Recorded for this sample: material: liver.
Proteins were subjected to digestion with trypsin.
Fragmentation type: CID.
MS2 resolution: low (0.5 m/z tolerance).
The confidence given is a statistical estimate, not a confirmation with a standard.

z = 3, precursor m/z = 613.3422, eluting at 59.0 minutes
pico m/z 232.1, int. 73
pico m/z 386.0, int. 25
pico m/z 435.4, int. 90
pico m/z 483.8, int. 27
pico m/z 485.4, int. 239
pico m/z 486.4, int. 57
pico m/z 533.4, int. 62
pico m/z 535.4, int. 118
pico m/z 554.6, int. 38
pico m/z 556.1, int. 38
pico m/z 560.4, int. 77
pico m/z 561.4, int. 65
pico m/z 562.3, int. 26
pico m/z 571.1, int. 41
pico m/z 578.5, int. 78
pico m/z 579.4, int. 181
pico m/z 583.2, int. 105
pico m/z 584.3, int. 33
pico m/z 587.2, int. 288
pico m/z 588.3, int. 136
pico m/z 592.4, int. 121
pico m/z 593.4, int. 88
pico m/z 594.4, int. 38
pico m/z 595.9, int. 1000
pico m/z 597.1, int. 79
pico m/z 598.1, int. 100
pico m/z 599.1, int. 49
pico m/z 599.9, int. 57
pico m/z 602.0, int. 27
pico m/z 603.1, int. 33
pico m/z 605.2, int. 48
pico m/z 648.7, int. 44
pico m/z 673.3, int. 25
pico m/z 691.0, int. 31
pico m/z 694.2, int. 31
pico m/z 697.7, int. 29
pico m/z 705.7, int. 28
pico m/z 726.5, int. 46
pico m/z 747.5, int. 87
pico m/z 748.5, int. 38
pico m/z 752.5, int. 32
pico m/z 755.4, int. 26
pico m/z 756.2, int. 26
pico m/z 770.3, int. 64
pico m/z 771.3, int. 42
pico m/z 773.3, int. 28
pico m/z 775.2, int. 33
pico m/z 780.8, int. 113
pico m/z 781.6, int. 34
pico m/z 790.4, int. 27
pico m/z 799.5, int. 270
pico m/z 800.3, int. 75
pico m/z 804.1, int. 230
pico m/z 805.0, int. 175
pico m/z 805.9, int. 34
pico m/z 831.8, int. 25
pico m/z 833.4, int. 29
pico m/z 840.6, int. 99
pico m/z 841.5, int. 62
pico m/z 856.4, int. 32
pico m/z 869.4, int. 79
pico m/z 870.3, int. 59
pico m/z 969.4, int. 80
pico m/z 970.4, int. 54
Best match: [Carbamidomethyl]-RTGAIVDVPVGEELLGR [toss-up]; or RTGAIVD[Carbamidomethyl]VPVGEELLGR [long shot]
Positional isomers that this scan does not fully resolve.
What each peak is, assuming the first:
pico m/z 232.1, int. 73 = y2
pico m/z 386.0, int. 25 = unassigned
pico m/z 435.4, int. 90 = b8 2+
pico m/z 483.8, int. 27 = b9 2+
pico m/z 485.4, int. 239 = y9 2+
pico m/z 486.4, int. 57 = unassigned
pico m/z 533.4, int. 62 = unassigned
pico m/z 535.4, int. 118 = unassigned
pico m/z 554.6, int. 38 = unassigned
pico m/z 556.1, int. 38 = b5
pico m/z 560.4, int. 77 = unassigned
pico m/z 561.4, int. 65 = unassigned
pico m/z 562.3, int. 26 = unassigned
pico m/z 571.1, int. 41 = unassigned
pico m/z 578.5, int. 78 = unassigned
pico m/z 579.4, int. 181 = unassigned
pico m/z 583.2, int. 105 = y11-H2O 2+
pico m/z 584.3, int. 33 = unassigned
pico m/z 587.2, int. 288 = y5
pico m/z 588.3, int. 136 = y5 13C
pico m/z 592.4, int. 121 = y11 2+
pico m/z 593.4, int. 88 = unassigned
pico m/z 594.4, int. 38 = unassigned
pico m/z 595.9, int. 1000 = unassigned
pico m/z 597.1, int. 79 = unassigned
pico m/z 598.1, int. 100 = unassigned
pico m/z 599.1, int. 49 = unassigned
pico m/z 599.9, int. 57 = unassigned
pico m/z 602.0, int. 27 = unassigned
pico m/z 603.1, int. 33 = unassigned
pico m/z 605.2, int. 48 = unassigned
pico m/z 648.7, int. 44 = unassigned
pico m/z 673.3, int. 25 = unassigned
pico m/z 691.0, int. 31 = b13 2+
pico m/z 694.2, int. 31 = unassigned
pico m/z 697.7, int. 29 = unassigned
pico m/z 705.7, int. 28 = unassigned
pico m/z 726.5, int. 46 = unassigned
pico m/z 747.5, int. 87 = b14 2+
pico m/z 748.5, int. 38 = unassigned
pico m/z 752.5, int. 32 = unassigned
pico m/z 755.4, int. 26 = unassigned
pico m/z 756.2, int. 26 = unassigned
pico m/z 770.3, int. 64 = b7
pico m/z 771.3, int. 42 = b7 13C
pico m/z 773.3, int. 28 = y7
pico m/z 775.2, int. 33 = unassigned
pico m/z 780.8, int. 113 = unassigned
pico m/z 781.6, int. 34 = unassigned
pico m/z 790.4, int. 27 = unassigned
pico m/z 799.5, int. 270 = unassigned
pico m/z 800.3, int. 75 = unassigned
pico m/z 804.1, int. 230 = b15 2+ or y16-H2O 2+
pico m/z 805.0, int. 175 = unassigned
pico m/z 805.9, int. 34 = unassigned
pico m/z 831.8, int. 25 = unassigned
pico m/z 833.4, int. 29 = unassigned
pico m/z 840.6, int. 99 = unassigned
pico m/z 841.5, int. 62 = unassigned
pico m/z 856.4, int. 32 = unassigned
pico m/z 869.4, int. 79 = b8
pico m/z 870.3, int. 59 = unassigned
pico m/z 969.4, int. 80 = y9
pico m/z 970.4, int. 54 = y9 13C